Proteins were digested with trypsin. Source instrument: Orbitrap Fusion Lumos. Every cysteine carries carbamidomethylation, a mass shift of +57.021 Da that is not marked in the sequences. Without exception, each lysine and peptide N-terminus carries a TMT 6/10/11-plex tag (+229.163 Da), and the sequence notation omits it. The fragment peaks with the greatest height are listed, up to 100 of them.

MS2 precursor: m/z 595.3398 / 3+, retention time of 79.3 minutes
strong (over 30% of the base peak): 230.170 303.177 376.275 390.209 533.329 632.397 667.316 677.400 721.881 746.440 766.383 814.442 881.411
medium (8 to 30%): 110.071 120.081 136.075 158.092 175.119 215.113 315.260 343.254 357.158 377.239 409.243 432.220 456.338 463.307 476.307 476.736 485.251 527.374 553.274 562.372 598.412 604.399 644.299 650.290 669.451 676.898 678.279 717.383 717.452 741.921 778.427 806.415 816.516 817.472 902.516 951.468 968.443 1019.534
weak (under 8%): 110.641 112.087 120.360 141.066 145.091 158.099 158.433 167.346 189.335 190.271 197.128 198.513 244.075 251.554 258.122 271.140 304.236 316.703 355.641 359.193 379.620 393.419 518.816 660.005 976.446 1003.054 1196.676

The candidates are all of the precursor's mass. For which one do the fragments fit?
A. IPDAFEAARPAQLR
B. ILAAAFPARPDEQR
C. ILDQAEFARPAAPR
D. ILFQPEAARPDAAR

The answer is B.

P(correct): 99%
Labelled peaks: 175.119 = y1 +R, 303.177 = y2 +Q, 432.220 = y3 +E, 644.299 = y5 +PD, 343.254 = b1 +I, 456.338 = b2 +L, 527.374 = b3 +A, 598.412 = b4 +A, 669.451 = b5 +A, 816.516 = b6 +F, 676.898 = b11++, 158.092 = y1-NH3, 951.468 = y8-NH3, 315.260 = a1, 112.087 = R-NH3 immonium, 120.081 = F immonium, 230.170 = whole tag